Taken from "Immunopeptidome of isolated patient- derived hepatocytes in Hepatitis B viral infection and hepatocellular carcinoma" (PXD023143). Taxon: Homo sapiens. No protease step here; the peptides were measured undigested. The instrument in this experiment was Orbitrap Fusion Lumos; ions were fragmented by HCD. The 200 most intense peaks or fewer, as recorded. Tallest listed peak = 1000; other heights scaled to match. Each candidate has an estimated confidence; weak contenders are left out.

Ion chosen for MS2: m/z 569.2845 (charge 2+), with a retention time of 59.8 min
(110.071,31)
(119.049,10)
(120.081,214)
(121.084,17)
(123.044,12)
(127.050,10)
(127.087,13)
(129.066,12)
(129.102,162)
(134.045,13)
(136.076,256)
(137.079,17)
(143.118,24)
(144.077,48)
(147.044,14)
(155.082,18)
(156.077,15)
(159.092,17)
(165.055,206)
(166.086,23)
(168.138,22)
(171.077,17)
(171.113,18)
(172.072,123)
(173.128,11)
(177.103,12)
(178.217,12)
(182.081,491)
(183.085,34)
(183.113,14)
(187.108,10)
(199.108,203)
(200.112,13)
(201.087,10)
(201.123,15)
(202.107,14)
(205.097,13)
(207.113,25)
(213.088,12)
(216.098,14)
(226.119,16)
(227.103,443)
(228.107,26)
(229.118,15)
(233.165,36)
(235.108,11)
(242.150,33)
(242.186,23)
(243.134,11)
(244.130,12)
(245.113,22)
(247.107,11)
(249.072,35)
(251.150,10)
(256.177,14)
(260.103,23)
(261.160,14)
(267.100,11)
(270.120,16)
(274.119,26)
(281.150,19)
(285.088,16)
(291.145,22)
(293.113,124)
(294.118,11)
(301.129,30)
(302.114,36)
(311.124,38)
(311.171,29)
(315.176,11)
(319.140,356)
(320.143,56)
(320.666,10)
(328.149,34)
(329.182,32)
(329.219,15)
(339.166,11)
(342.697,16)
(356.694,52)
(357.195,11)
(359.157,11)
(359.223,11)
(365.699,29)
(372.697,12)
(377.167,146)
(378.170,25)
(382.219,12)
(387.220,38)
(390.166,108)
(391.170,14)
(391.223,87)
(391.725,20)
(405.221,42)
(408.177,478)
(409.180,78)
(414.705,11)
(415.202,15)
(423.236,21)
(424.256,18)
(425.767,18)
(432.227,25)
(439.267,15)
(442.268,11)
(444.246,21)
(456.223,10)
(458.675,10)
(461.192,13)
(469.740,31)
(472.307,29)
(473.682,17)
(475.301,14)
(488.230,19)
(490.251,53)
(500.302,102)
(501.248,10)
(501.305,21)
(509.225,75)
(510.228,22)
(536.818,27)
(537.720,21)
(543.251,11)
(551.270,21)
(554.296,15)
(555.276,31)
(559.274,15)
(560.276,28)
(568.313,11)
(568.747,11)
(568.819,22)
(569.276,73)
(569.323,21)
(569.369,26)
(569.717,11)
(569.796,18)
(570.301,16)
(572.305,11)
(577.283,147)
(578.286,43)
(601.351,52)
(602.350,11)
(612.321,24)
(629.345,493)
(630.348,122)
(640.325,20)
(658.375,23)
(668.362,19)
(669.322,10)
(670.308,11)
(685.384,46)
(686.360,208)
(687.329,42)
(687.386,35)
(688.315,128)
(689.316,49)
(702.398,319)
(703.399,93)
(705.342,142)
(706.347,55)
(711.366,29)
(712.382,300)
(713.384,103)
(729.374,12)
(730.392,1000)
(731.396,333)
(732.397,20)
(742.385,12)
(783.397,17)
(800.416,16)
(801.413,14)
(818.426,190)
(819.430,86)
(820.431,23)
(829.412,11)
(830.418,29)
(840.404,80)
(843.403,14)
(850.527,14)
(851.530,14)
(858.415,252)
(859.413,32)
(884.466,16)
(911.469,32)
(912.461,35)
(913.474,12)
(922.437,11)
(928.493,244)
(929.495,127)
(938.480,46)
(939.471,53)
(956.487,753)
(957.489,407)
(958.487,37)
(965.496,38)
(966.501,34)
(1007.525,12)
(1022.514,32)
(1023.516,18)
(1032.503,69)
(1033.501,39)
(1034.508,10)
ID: RVMLETPEY - confident, 99%
Mods: none
Monoisotopic mass: 1136.5536 Da
Share of listed intensity explained: 58%
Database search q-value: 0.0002
Order taken from the database: R1-V2
Fragment matches: 182.081 is y1 +Y, 311.124 is y2 +E, 408.177 is y3 +P, 509.225 is y4 +T, 256.177 is b2 +RV, 387.220 is b3 +M, 500.302 is b4 +L, 629.345 is b5 +E, 315.176 is b5++, 730.392 is b6 +T, 365.699 is b6++, 956.487 is b8 +PE, 293.113 is y2-H2O, 390.166 is y3-H2O, 612.321 is b5-NH3, 712.382 is b6-H2O, 356.694 is b6-H2O++, 405.221 is b7-H2O++, 938.480 is b8-H2O, 469.740 is b8-H2O++, 359.223 is a3, 472.307 is a4, 601.351 is a5, 702.398 is a6, 928.493 is a8, 560.276 is parent-H2O++, 171.113 is internal TP-CO, 199.108 is internal TP, 227.103 is internal PE, 243.134 is internal LE, 328.149 is internal ETP, 136.076 is immonium Y, 137.079 is immonium Y iso1, 183.085 is y1 iso1, 200.112 is internal TP iso1, 228.107 is internal PE iso1, 294.118 is y2-H2O iso1, 357.195 is b6-H2O++ iso1, 391.170 is y3-H2O iso1, 409.180 is y3 iso1, 501.305 is b4 iso1, 510.228 is y4 iso1, 602.350 is a5 iso1, 630.348 is b5 iso1, 703.399 is a6 iso1, 713.384 is b6-H2O iso1, 731.396 is b6 iso1, 732.397 is b6 iso2, 929.495 is a8 iso1, 957.489 is b8 iso1, 958.487 is b8 iso2